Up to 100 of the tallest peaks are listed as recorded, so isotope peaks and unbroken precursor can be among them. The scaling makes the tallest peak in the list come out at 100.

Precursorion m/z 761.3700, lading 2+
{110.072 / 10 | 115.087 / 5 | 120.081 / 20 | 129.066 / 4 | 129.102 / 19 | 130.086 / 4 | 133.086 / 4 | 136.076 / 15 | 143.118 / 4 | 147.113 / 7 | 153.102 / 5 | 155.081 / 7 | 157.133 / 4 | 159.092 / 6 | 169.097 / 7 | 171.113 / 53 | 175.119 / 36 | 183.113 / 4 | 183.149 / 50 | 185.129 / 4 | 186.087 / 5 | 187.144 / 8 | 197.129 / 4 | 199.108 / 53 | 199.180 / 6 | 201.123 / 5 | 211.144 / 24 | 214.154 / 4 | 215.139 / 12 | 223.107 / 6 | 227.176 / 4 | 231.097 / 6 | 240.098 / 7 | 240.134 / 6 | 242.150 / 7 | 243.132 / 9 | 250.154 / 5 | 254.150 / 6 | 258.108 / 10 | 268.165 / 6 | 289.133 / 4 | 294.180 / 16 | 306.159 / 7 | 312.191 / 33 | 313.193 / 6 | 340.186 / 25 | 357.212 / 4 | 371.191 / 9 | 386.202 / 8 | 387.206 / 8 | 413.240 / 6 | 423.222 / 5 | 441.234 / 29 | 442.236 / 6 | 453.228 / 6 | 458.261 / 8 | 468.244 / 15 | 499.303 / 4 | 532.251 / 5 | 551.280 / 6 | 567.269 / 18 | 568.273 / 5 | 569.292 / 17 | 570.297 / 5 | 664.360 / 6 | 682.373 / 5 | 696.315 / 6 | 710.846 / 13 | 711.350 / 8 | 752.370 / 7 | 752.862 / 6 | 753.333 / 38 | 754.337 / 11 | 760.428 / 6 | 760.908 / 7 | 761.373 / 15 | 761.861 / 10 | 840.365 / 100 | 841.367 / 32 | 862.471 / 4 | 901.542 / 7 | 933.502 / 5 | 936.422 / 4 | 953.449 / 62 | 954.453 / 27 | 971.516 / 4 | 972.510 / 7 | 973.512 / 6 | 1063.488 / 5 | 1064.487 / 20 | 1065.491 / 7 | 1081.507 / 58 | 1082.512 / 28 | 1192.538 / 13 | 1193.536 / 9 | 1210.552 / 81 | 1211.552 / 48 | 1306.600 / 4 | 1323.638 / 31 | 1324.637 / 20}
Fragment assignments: 175.119 -> y1 +R; 306.159 -> y2 +M; 453.228 -> y3 +F; 567.269 -> y4 +N; 696.315 -> y5 +E; 753.333 -> y6 +G; 840.365 -> y7 +S; 953.449 -> y8 +L; 1081.507 -> y9 +Q; 1210.552 -> y10 +E; 1323.638 -> y11 +I; 710.846 -> y12^2 +P; 199.108 -> b2 +TP; 312.191 -> b3 +I; 441.234 -> b4 +E; 569.292 -> b5 +Q; 682.373 -> b6 +L; 289.133 -> y2-17; 936.422 -> y8-17; 1063.488 -> y9-18; 1064.487 -> y9-17; 532.251 -> y9-18^2; 1192.538 -> y10-18; 1306.600 -> y11-17; 294.180 -> b3-18; 423.222 -> b4-18; 551.280 -> b5-18; 664.360 -> b6-18; 171.113 -> a2; 413.240 -> a4; 752.370 -> precursor-18^2; 752.862 -> precursor-17^2; 761.373 -> precursor^2; 183.113 -> internal LS-18; 183.149 -> internal PI-28; 201.123 -> internal LS; 211.144 -> internal PI; 214.154 -> internal QL-28; 215.139 -> internal IE-28; 240.098 -> internal EQ-18; 242.150 -> internal QL; 243.132 -> internal IE; 258.108 -> internal EQ; 340.186 -> internal PIE; 371.191 -> internal IEQ; 386.202 -> internal QLSG; 468.244 -> internal PIEQ; 120.081 -> F immonium; 313.193 -> b3 13C; 442.236 -> b4 13C; 568.273 -> y4 13C; 570.297 -> b5 13C; 711.350 -> y12^2 13C; 754.337 -> y6 13C; 841.367 -> y7 13C; 954.453 -> y8 13C; 1065.491 -> y9-17 13C; 1082.512 -> y9 13C; 1193.536 -> y10-18 13C; 1211.552 -> y10 13C; 1324.637 -> y11 13C
Proposed peptides:
- TPIEQLSGENFMR: secure
Mods: none
Theoretical neutral mass: 1520.7293 Da
Precursor mass error: -2.5 ppm
Explained intensity: 83%
Cleavages seen: 12 of 12
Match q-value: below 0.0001
Neutral mass: 1520.725 Da
Order not fixed by the main ion series: none

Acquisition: Protein cleavage by trypsin. The mass spectrometer was Q Exactive.